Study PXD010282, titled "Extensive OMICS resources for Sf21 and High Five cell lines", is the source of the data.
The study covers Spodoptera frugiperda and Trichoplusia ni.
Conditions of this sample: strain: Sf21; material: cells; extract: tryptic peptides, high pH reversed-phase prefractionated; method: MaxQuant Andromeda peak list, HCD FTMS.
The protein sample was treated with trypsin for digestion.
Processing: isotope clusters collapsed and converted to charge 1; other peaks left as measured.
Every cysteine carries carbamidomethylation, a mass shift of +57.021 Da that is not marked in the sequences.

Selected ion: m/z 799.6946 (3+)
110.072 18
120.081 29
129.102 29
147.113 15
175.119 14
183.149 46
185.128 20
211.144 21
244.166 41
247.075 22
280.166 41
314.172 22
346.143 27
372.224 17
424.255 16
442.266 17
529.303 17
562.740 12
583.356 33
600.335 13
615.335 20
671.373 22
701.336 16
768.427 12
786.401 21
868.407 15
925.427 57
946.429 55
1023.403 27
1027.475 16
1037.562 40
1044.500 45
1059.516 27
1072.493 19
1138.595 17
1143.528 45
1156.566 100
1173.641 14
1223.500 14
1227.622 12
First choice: S[+79.9663]PLHEHANGFAPLCDAASPTPK, possible
Annotated peaks:
- 147.11: y1
- 244.17: y2
- 442.27: y4
- 529.30: y5
- 600.34: y6
- 671.37: y7
- 786.40: y8
- 946.43: y9
- 1059.52: y10
- 1156.57: y11
- 1023.40: b9
- 129.10: y1-H2O
- 424.26: y4-H2O
- 280.17: b3-H3PO4
- 868.41: b8-H3PO4
- 925.43: b9-H3PO4
- 1072.49: b10-H3PO4
- 1143.53: b11-H3PO4
- 1223.50: b11-H2O
- 183.15: PL-CO internal
- 211.14: PL internal
- 110.07: imm H
- 120.08: imm F